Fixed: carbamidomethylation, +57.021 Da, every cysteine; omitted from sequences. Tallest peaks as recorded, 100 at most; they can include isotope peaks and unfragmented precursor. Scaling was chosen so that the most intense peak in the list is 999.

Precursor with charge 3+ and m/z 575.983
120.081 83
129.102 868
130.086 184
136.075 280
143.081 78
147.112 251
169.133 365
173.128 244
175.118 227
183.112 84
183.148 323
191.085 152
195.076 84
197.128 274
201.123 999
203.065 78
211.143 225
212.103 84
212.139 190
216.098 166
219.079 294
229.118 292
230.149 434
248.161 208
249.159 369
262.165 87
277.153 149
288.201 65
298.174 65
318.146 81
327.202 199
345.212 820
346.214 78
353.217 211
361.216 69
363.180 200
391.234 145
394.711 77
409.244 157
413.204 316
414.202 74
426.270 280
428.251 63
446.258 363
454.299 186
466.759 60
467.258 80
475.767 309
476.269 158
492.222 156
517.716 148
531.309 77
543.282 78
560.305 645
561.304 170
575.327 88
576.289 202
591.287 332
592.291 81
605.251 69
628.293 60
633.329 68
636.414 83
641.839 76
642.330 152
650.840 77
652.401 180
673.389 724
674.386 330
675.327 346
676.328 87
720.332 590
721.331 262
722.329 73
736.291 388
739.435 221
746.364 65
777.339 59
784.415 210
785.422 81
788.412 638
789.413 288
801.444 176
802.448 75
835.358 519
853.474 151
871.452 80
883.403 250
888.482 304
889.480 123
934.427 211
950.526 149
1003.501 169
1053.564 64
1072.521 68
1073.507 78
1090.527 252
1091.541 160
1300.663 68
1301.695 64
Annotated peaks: 147.112 (y1 +K), 248.161 (y2 +T), 345.212 (y3 +P), 446.258 (y4 +T), 560.305 (y5 +N), 673.389 (y6 +I), 801.444 (y7 +Q), 888.482 (y8 +S), 1003.501 (y9 +D), 1090.527 (y10 +S), 1300.663 (y12 +PL), 650.840 (y12++), 230.149 (b2 +TK), 327.202 (b3 +P), 426.270 (b4 +V), 262.165 (b5++ +P), 636.414 (b6 +L), 1053.564 (b10), 129.102 (y1-H2O), 130.086 (y1-NH3), 428.251 (y4-H2O), 543.282 (y5-NH3), 784.415 (y7-NH3), 871.452 (y8-NH3), 1072.521 (y10-H2O), 1073.507 (y10-NH3), 641.839 (y12-H2O++), 642.330 (y12-NH3++), 212.139 (b2-H2O), 409.244 (b4-NH3), 353.217 (b7-H2O++), 298.174 (PLS internal), 413.204 (PLSD internal), 628.293 (PLSDSQ internal), 346.214 (y3 13C), 561.304 (y5 13C), 785.422 (y7-NH3 13C), 802.448 (y7 13C), 889.480 (y8 13C)
Candidate sequences:
* TKPVPLSDSQINTPTK - 0.99
Modifications: none | Bonds covered: 14 of 15 | Protein match: Ubiquitin-activating enzyme E1-like (UBA2, P52488) | Species: Saccharomyces cerevisiae | Precursor neutral mass: 1724.927 Da

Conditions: The sample was obtained from Saccharomyces cerevisiae. The protease used was trypsin. The measurements used Q Exactive as the mass spectrometer and HCD for fragmentation.